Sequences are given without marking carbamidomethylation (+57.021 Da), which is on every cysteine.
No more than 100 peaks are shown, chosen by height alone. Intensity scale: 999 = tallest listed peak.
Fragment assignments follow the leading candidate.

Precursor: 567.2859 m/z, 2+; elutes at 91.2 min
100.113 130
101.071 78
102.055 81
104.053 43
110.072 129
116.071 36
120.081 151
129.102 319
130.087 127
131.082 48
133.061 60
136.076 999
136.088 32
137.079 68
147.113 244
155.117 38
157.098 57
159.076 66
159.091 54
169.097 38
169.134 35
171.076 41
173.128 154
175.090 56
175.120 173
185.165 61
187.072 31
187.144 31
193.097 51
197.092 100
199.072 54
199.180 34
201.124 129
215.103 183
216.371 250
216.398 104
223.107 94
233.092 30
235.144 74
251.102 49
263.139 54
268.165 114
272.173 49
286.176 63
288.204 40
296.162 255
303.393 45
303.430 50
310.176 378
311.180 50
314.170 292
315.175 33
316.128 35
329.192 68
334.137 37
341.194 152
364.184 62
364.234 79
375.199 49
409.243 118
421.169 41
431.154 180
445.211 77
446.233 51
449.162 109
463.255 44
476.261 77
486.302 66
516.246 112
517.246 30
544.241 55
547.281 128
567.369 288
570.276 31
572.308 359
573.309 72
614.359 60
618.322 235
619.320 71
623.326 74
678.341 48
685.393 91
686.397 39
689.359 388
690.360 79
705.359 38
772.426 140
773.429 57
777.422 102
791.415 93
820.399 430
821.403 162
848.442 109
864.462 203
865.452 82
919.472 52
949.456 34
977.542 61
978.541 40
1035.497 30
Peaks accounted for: 820.399 y8, 689.359 y7, 314.170 b3, 296.162 b3-H2O, 618.322 y6, 215.103 b2, 175.120 y1, 821.403 y8 isotope, 547.281 y5, 516.246 b5, 197.092 b2-H2O, 102.055 Imm-E, 690.360 y7 isotope, 445.211 b4, 619.320 y6 isotope, 286.176 a3, 919.472 y9, 446.233 y4, 375.199 y3, 104.053 Imm-M, 315.175 b3 isotope, 517.246 b5 isotope
Matches:
1. (ac)-ATVMAATAAER [99%]
PTMs: acetylation on the N-terminus | Calculated mass: 1132.5547 Da | Share of listed intensity explained: 28% | Backbone bonds with an ion: 8 of 10 | Protein: Protein rogdi homolog (ROGDI, Q9GZN7) | Location: 2-12 | Residues the ladder does not order: A1-T2, A9-E10
Further peaks fit a co-eluting peptide: ASEGPAFFPGR, charge 2, m/z 568.28; its peaks: 159.076 b2, 329.192 y3, 476.261 y4, 623.326 y5, 791.415 y7, 848.442 y8

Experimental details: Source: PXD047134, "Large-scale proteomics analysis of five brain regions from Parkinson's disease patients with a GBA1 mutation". The origin of the sample is Homo sapiens. Recorded for this sample: material: brain tissue; clinical group: idiopathic Parkinson's disease. Digestion enzyme: trypsin. For these measurements the instrument was Q Exactive HF and fragmentation was done by HCD.